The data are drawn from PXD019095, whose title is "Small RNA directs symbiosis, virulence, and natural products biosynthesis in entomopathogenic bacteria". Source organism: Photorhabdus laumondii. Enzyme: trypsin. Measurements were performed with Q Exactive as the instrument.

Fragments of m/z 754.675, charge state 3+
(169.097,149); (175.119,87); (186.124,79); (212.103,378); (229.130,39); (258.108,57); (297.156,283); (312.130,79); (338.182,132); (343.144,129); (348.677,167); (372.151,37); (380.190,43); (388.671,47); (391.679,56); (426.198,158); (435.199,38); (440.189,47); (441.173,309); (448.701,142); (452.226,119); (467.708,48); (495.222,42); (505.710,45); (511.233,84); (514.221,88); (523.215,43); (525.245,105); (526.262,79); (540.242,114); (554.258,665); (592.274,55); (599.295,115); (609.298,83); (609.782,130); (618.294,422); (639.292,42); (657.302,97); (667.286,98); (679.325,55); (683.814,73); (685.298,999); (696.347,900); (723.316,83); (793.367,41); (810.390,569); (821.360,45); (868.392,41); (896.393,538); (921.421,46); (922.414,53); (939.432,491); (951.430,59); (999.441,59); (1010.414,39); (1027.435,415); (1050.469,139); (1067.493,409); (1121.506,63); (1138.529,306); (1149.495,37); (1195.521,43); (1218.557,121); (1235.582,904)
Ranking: {"SSHELMPNMPAQENPFNYR": 0.99}
Modified residues: none | Molecular formula: C97H144N28O31S2 | Matched intensity: 94% | Bond coverage: 16 of 18 | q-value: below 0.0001 | Species: Photorhabdus laumondii | Residues whose order the peaks leave open: S1-H3
Identified fragments:
- b6, 685.30
- y10, 1235.58
- y5, 696.35
- b5, 554.26
- y6, 810.39
- b8, 896.39
- y7, 939.43
- y10^2+, 618.29
- b9, 1027.44
- y8, 1067.49
- int PN, 212.10
- b4, 441.17
- y9, 1138.53
- int PAQ, 297.16
- y5^2+, 348.68
- int PAQE, 426.20
- int PA, 169.10
- b8^2+, 448.70
- y8-17, 1050.47
- y2, 338.18
- y10-17^2+, 609.78
- int MPN, 343.14
- y10-17, 1218.56
- y3, 452.23
- y4, 599.30
- int PAQEN, 540.24
- y8-18^2+, 525.25
- b6-18, 667.29
- a6, 657.30
- b9^2+, 514.22
- y1, 175.12
- int HELM, 511.23
- a5, 526.26
- b3, 312.13
- y11^2+, 683.81
- y9-17, 1121.51
- a9, 999.44
- int QE, 258.11
- b7^2+, 391.68
- y5-17, 679.33
- y7-17, 922.41
- b8-17^2+, 440.19
- y7-18, 921.42
- b9-17^2+, 505.71
- b11, 1195.52
- int HEL, 380.19
- int PNMPAQ, 639.29
- a8, 868.39
- y6-17, 793.37
- b9-17, 1010.41
- y3-17, 435.20
- int QEN, 372.15